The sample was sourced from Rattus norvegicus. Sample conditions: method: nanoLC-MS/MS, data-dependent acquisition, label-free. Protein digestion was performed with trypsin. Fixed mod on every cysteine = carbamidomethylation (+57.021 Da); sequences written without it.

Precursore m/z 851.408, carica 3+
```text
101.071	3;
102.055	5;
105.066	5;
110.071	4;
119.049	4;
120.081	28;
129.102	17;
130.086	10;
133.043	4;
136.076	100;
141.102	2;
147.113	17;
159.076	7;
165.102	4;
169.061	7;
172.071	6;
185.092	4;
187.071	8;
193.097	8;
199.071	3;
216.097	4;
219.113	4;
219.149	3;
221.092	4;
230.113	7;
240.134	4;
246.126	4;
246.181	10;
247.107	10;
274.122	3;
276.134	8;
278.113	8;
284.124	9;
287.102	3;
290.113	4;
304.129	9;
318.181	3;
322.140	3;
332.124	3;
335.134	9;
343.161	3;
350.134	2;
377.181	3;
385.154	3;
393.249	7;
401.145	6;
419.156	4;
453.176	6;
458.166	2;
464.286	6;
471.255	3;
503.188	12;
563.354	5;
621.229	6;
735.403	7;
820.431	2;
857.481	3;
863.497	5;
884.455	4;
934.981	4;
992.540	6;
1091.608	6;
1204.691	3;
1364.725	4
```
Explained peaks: 101.071 is imm. Q; 102.055 is a1; 120.081 is imm. F; 129.102 is y1-H2O; 130.086 is y1-NH3; 133.043 is imm. C(cam); 136.076 is imm. Y; 147.113 is y1; 159.076 is a2; 169.061 is b2-H2O; 172.071 is int(NG); 187.071 is b2; 193.097 is int(GY-CO); 219.113 is int(AF); 221.092 is int(GY); 230.113 is int(TGA); 246.126 is int(CL-CO); 246.181 is y2; 274.122 is int(CL); 276.134 is int(FQ); 278.113 is int(YN); 318.181 is int(VAF); 322.140 is a3; 332.124 is b3-H2O; 335.134 is int(GYN); 343.161 is int(GDVA); 350.134 is b3; 377.181 is int(TGAF); 393.249 is y3; 464.286 is y4; 503.188 is b5-H2O; 563.354 is y5; 735.403 is y7; 820.431 is y14(2+); 863.497 is y8; 884.455 is y16(2+); 934.981 is y17(2+); 992.540 is y9; 1091.608 is y10; 1204.691 is y11; 1364.725 is y12
Matches:
1. EGYNGYTGAFQCLVEKGDVAFVK (prob. 99%)
Chemical formula: C115H170N28O36S
Calculated mass: 2551.2053 Da
Share of listed intensity explained: 78%
Residues whose order the peaks leave open: E1-G2, N4-Y6, G8-A9, F10-Q11, G17-D18